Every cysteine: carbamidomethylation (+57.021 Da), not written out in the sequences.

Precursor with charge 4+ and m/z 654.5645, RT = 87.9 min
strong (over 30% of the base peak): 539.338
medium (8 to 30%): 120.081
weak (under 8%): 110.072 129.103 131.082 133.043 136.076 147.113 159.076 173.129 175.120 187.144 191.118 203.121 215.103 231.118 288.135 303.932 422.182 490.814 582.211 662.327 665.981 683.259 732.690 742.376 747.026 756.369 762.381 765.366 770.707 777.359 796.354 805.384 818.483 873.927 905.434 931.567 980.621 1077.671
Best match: unknown
Precursor neutral mass: 2614.229 Da

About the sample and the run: The sample is from Mus musculus. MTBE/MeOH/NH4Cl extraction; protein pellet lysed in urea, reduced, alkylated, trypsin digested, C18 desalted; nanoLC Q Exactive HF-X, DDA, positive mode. The sample: genotype: wild type; health: healthy. The digestion used trypsin. Instrument used: Q Exactive HF-X. Fragmentation used: HCD.